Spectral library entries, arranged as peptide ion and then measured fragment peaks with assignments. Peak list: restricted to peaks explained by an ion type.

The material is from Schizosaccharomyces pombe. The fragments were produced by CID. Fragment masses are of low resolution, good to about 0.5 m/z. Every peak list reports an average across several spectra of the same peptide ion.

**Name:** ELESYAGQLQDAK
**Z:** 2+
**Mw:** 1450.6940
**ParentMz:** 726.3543
| m/z (Th) | Abundance | assignment |
| --- | --- | --- |
| 1234.70 | 10 | b11 |
| 1119.50 | 13 | b10 |
| 1080.40 | 32 | y10 |
| 993.50 | 21 | y9 |
| 831.40 | 13 | y8 M+1 |
| 830.40 | 65 | y8 |
| 760.50 | 15 | y7 M+1 |
| 759.40 | 100 | y7 |
| 717.40 | 24 | prec-H2O++ |
| 693.30 | 19 | b6 |
| 675.30 | 43 | b6-H2O |
| 574.50 | 40 | y5 |
| 333.20 | 19 | y3 |
$$$$
Reliability: near certain

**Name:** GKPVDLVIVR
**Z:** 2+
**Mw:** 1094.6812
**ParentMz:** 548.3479
| m/z (Th) | Abundance | assignment |
| --- | --- | --- |
| 921.60 | 2 | b9 |
| 911.60 | 20 | y8 M+1 |
| 910.50 | 100 | y8 |
| 822.50 | 1 | b8 |
| 813.50 | 4 | y7 |
| 715.60 | 3 | y6 M+1 |
| 714.40 | 14 | y6 |
| 709.40 | 2 | b7 |
| 610.30 | 1 | b6 |
| 600.50 | 2 | y5 M+1 |
| 599.40 | 9 | y5 |
| 497.30 | 5 | b5 |
| 486.30 | 5 | y4 |
| 455.90 | 53 | y8++ |
| 387.30 | 4 | y3 |
| 364.30 | 6 | b4-H2O |
| 274.20 | 1 | y2 |
| 186.10 | 10 | b2 |
| 169.20 | 3 | b2-NH3 |
$$$$
Reliability: near certain

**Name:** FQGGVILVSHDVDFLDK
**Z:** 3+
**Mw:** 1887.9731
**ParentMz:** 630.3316
| m/z (Th) | Abundance | assignment |
| --- | --- | --- |
| 988.50 | 2 | y8 |
| 807.40 | 100 | y15++ |
| 700.90 | 7 | y12++ |
| 644.60 | 3 | y11++ |
| 602.30 | 2 | b6 |
| 522.40 | 4 | y4 |
| 276.20 | 8 | b2 |
$$$$
Reliability: near certain

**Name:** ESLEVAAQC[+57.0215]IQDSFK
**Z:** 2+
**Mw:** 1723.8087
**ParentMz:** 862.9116
| m/z (Th) | Abundance | assignment |
| --- | --- | --- |
| 1266.60 | 26 | y11 |
| 1230.60 | 11 | b11 M+1 |
| 1229.60 | 22 | b11 |
| 1168.50 | 31 | y10 M+1 |
| 1167.50 | 100 | y10 |
| 1101.60 | 14 | b10 |
| 1097.50 | 29 | y9 M+1 |
| 1096.40 | 88 | y9 |
| 1026.30 | 16 | y8 M+1 |
| 1025.40 | 52 | y8 |
| 898.40 | 20 | y7 M+1 |
| 897.40 | 76 | y7 |
| 828.20 | 37 | b8 |
| 737.40 | 17 | y6 |
| 700.30 | 19 | b7 |
| 698.30 | 12 | y12++ |
| 682.30 | 20 | b7-H2O |
| 629.40 | 13 | b6 |
| 624.30 | 29 | y5 |
| 611.40 | 25 | b6-H2O |
| 496.30 | 25 | y4 |
| 441.10 | 12 | b4-H2O |
$$$$
Reliability: near certain